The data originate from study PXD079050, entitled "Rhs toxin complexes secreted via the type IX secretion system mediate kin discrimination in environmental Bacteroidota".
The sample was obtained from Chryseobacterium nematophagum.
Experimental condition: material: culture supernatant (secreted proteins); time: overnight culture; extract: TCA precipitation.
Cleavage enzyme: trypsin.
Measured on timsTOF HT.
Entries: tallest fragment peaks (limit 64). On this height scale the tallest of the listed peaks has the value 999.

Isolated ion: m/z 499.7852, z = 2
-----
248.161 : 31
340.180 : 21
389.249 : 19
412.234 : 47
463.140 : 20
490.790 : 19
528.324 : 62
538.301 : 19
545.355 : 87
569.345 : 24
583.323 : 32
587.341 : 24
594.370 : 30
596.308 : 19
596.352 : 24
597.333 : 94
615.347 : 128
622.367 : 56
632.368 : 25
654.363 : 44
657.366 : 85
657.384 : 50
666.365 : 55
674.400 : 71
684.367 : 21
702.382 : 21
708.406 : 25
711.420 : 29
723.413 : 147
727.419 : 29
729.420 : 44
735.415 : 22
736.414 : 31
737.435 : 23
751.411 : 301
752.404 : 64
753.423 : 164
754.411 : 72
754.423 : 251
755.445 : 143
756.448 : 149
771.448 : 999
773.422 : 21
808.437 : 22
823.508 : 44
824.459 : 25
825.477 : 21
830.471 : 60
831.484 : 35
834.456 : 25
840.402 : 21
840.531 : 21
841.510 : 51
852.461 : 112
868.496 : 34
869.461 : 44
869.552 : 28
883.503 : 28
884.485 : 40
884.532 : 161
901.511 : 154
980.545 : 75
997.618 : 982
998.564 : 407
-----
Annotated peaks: 248.161 (y2 +TK), 587.341 (y5 +PLE), 830.471 (y7 +SR), 901.511 (y8 +A), 412.234 (b4), 622.367 (b6 +PL), 751.411 (b7 +E), 852.461 (b8 +T), 883.503 (y8-H2O), 884.485 (y8-NH3), 834.456 (b8-H2O), 594.370 (a6), 723.413 (a7), 824.459 (a8), 998.564 (precursor)
Peptide call: PASRPLETK (0.90)
Modifications: none; Molecular formula: C43H75N13O14; Mass error: +0.2 ppm; Neutral mass: 997.556 Da; Order taken from the database: S3-R4, P5-L6